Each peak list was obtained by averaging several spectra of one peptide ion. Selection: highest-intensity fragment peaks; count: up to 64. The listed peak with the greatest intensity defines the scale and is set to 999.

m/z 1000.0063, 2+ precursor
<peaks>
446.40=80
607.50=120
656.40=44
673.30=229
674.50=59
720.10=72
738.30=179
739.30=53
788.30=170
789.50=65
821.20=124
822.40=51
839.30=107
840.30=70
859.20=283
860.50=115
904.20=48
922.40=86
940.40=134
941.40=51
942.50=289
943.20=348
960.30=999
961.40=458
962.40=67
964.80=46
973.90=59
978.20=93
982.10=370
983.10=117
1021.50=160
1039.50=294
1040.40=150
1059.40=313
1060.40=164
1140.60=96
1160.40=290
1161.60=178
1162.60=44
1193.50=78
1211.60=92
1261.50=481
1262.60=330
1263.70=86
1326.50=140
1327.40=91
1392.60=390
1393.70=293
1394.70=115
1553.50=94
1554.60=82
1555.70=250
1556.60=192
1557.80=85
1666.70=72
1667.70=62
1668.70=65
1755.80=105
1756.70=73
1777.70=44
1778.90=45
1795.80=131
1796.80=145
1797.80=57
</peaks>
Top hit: DKSLYMTTVTADNILEGK
Match probability: 99%
Mods: none
Theoretical neutral mass: 1997.9980 Da
Explained intensity: 80%
Backbone bonds with an ion: 13 of 17
Order taken from the database: D1-K2, S3-L4, N13-I14, G17-K18
Labelled peaks: 960.30: y9 | 1261.50: y12 | 961.40: y9 isotope | 1392.60: y13 | 1262.60: y12 isotope | 1059.40: y10 | 1039.50: b9 | 1393.70: y13 isotope | 1160.40: y11 | 942.50: y17++ or y9-H2O | 859.20: y8 | 1555.70: y14 | 673.30: y6 | 1556.60: y14 isotope | 738.30: b6 | 1161.60: y11 isotope | 788.30: y7 | 1060.40: y10 isotope | 1021.50: b9-H2O | 1040.40: b9 isotope | 1796.80: b16 isotope | 1326.50: b12 | 940.40: b8 | 1795.80: b16 | 821.20: b7-H2O | 839.30: b7 | 1755.80: y16 | 1140.60: b10 | 1553.50: b14 | 1211.60: b11 | 1327.40: b12 isotope | 922.40: b8-H2O | 1554.60: b14 isotope | 446.40: y4 | 1193.50: b11-H2O | 1756.70: y16 isotope | 720.10: b6-H2O | 1666.70: b15 | 840.30: b7 isotope | 1667.70: b15 isotope | 739.30: b6 isotope | 941.40: b8 isotope | 1777.70: b16-H2O | 656.40: y6-NH3

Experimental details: Organism of origin: Escherichia coli. Fragmented by CID. Fragment tolerance: 0.5 m/z.